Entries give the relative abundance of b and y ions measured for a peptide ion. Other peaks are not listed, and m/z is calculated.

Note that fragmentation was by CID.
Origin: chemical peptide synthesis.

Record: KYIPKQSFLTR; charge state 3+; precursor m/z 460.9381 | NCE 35
626.856 (100) <y10++>; 488.782 (83) <y8++>; 545.324 (37) <y9++>; 623.351 (31) <y5>; 630.397 (16) <b5>; 389.251 (15) <y3>; 536.319 (15) <y4>; 405.250 (10) <b3>
751.410 (10) <y6>; 276.167 (9) <y2>; 376.208 (7) <y6++>; 440.256 (6) <y7++>; 976.557 (5) <y8>; 502.302 (3) <b4>; 175.119 (2) <y1>; 292.166 (2) <b2>
315.702 (2) <b5++>; 379.732 (2) <b6++>; 423.248 (2) <b7++>

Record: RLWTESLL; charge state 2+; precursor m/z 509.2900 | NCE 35
886.478 (100) <b7>; 443.743 (97) <b7++>; 773.394 (32) <b6>; 686.362 (21) <b5>; 332.218 (10) <y3>; 245.186 (8) <y2>; 456.272 (8) <b3>; 562.308 (8) <y5>
387.201 (6) <b6++>; 461.261 (5) <y4>; 557.319 (5) <b4>; 270.192 (3) <b2>; 748.388 (3) <y6>

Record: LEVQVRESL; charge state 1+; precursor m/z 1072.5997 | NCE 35
830.473 (100) <y7>; 959.516 (72) <y8>; 941.505 (16) <b8>; 725.430 (15) <b6>; 854.473 (13) <b7>; 504.278 (5) <y4>; 470.261 (4) <b4>; 569.329 (4) <b5>
603.346 (4) <y5>; 342.202 (2) <b3>; 731.405 (2) <y6>

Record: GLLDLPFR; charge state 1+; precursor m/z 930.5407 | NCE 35
532.324 (100) <y4>; 419.240 (7) <y3>; 647.351 (2) <y5>; 399.224 (1) <b4>; 512.308 (1) <b5>

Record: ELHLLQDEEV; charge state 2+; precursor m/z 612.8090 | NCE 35
554.269 (100) <b9++>; 978.489 (22) <b8>; 734.420 (20) <b6>; 367.713 (17) <b6++>; 1107.532 (14) <b9>; 489.748 (10) <b8++>; 491.198 (9) <y4>; 849.446 (9) <b7>
247.129 (5) <y2>; 493.277 (5) <b4>; 606.361 (4) <b5>; 380.193 (3) <b3>; 425.227 (3) <b7++>; 243.134 (2) <b2>; 376.171 (2) <y3>; 491.746 (2) <y8++>
619.257 (2) <y5>; 732.341 (2) <y6>; 845.425 (2) <y7>

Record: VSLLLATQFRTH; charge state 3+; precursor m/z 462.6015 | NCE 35
600.348 (100) <y10++>; 487.264 (72) <y8++>; 543.806 (43) <y9++>; 643.864 (42) <y11++>; 430.722 (22) <y7++>; 395.204 (12) <y6++>; 187.108 (11) <b2>; 413.276 (10) <b4>
300.192 (4) <b3>; 526.360 (4) <b5>; 344.680 (2) <y5++>; 560.294 (2) <y4>; 597.397 (2) <b6>

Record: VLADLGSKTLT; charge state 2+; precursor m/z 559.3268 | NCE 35
606.346 (100) <y6>; 998.588 (88) <b10>; 499.798 (70) <b10++>; 885.504 (70) <b9>; 905.494 (60) <y9>; 512.308 (58) <b5>; 443.256 (27) <b9++>; 213.160 (25) <b2>
399.224 (25) <b4>; 719.430 (25) <y7>; 834.457 (22) <y8>; 784.456 (20) <b8>; 462.292 (15) <y4>; 549.324 (15) <y5>; 656.361 (12) <b7>; 233.150 (10) <y2>
284.197 (8) <b3>; 569.329 (8) <b6>; 509.793 (5) <y10++>; 334.197 (2) <y3>; 453.251 (2) <y9++>

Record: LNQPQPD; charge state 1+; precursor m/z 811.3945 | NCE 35
456.209 (100) <y4>; 581.304 (92) <b5>; 356.193 (21) <b3>; 584.267 (19) <y5>; 678.357 (5) <b6>; 231.098 (3) <y2>; 453.246 (3) <b4>; 359.156 (2) <y3>
698.310 (1) <y6>

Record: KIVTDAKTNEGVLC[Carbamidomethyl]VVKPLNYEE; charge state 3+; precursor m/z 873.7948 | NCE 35
824.916 (100) <y14++>; 1172.141 (53) <b21++>; 928.519 (50) <b17++>; 1090.578 (45) <y9>; 764.346 (38) <y6>; 864.472 (38) <b16++>; 765.403 (35) <b14++>; 1236.662 (27) <b22++>
892.441 (26) <y7>; 1189.599 (25) <y21++>; 991.509 (24) <y8>; 1246.141 (24) <y22++>; 814.937 (22) <b15++>; 1250.609 (17) <y10>; 628.366 (16) <b6>; 1033.588 (13) <b19++>
685.388 (12) <b13++>; 756.461 (11) <b7>; 1032.027 (11) <y18++>; 557.329 (8) <b5>; 667.293 (8) <y5>; 1363.693 (7) <y11>; 857.509 (6) <b8>; 1100.595 (6) <b10>
1256.684 (6) <b12>; 1089.541 (4) <y19++>; 1140.065 (4) <y20++>; 1369.769 (4) <b13>; 341.255 (3) <b3>; 440.166 (3) <y3>; 442.302 (3) <b4>; 554.209 (3) <y4>
996.509 (3) <y17++>; 682.350 (2) <y11++>; 731.884 (2) <y12++>; 971.552 (2) <b9>; 977.046 (2) <b18++>; 1157.616 (2) <b11>; 277.103 (1) <y2>; 486.280 (1) <b9++>
550.801 (1) <b10++>; 760.395 (1) <y13++>